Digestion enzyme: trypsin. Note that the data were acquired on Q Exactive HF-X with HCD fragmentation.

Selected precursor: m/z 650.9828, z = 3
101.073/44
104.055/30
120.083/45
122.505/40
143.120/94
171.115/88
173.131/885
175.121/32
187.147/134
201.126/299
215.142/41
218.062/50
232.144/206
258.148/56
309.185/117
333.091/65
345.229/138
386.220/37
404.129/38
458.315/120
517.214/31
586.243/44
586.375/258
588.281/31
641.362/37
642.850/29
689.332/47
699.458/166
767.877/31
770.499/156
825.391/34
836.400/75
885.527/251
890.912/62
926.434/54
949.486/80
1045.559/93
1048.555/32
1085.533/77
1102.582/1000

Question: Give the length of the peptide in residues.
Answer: 17 residues in total.

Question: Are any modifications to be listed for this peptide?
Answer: Modifications to report: none.

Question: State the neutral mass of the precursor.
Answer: Evaluating 3 × (m/z − 1.00728) gives 1949.927 Da.

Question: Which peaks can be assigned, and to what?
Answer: imm M (104.055), imm F (120.083), a2 (143.120), b2 (171.115), y1 (175.121), y3 (386.220), y5 (588.281), y6 (689.332), y13^2 (767.877), y14^2 (825.391), y7 (836.400), y15^2 (890.912), y16^2 (926.434), y8 (949.486), y9 (1048.555)

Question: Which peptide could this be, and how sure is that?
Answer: VAMDYADHVIFTSDNPR, probability 0.99
Likely co-fragmented peptide: TVGC(cam)DAIQIIGR (2+), giving b2 (201.126), y2 (232.144), b3 (258.148), y3 (345.229), y4 (458.315), y5 (586.375), y6 (699.458), y7 (770.499), y8 (885.527), y9 (1045.559), y10 (1102.582)